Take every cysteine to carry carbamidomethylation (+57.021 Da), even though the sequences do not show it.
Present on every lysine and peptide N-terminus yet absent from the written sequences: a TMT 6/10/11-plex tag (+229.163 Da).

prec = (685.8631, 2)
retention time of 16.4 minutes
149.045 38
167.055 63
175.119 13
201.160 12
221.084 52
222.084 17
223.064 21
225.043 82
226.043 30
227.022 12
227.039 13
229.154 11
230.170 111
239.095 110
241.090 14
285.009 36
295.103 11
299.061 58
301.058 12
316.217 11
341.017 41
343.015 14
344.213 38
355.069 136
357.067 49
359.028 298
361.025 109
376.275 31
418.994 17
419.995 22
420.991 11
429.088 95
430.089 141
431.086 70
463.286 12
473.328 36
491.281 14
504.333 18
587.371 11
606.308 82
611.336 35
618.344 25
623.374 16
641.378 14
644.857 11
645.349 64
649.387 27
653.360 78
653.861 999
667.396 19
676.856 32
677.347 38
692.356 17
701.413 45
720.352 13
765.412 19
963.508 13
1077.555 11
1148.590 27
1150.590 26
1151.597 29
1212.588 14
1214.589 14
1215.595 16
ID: NFDNM[Oxidation]QK (probable)
Elemental formula: C53[13C]8H97N13[15N]2O18S; Matched intensity: 42%; Cleavages seen: 6 of 6; Source protein: Signal recognition particle protein (ffh, A0A6P1ZKA0); Protein's organism: Oceanidesulfovibrio marinus; Observed mass: 1369.712 Da; Residues the ladder does not order: none
Interpreted peaks:
149.045 38 [?]
167.055 63 [?]
175.119 13 [?]
201.160 12 [?]
221.084 52 [?]
222.084 17 [?]
223.064 21 [?]
225.043 82 [?]
226.043 30 [?]
227.022 12 [?]
227.039 13 [?]
229.154 11 [?]
230.170 111 [cleaved tag]
239.095 110 [?]
241.090 14 [?]
285.009 36 [?]
295.103 11 [?]
299.061 58 [?]
301.058 12 [?]
316.217 11 [a1]
341.017 41 [?]
343.015 14 [?]
344.213 38 [b1]
355.069 136 [?]
357.067 49 [?]
359.028 298 [?]
361.025 109 [?]
376.275 31 [y1]
418.994 17 [?]
419.995 22 [?]
420.991 11 [?]
429.088 95 [?]
430.089 141 [?]
431.086 70 [?]
463.286 12 [a2]
473.328 36 [?]
491.281 14 [b2]
504.333 18 [y2]
587.371 11 [y3-CH4SO]
606.308 82 [b3]
611.336 35 [?]
618.344 25 [?]
623.374 16 [?]
641.378 14 [?]
644.857 11 [?]
645.349 64 [?]
649.387 27 [?]
653.360 78 [?]
653.861 999 [p-CH4SO²⁺]
667.396 19 [?]
676.856 32 [p-H2O²⁺]
677.347 38 [p-NH3²⁺]
692.356 17 [a4]
701.413 45 [y4-CH4SO]
720.352 13 [b4]
765.412 19 [y4]
963.508 13 [y6-CH4SO]
1077.555 11 [?]
1148.590 27 [?]
1150.590 26 [?]
1151.597 29 [?]
1212.588 14 [?]
1214.589 14 [?]
1215.595 16 [?]

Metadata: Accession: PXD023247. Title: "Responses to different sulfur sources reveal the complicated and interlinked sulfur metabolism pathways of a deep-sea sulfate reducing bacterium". The sample was taken from Oceanidesulfovibrio marinus. The protein sample was treated with trypsin for digestion. The fragmentation method was HCD, and the measurements were made on Q Exactive Plus.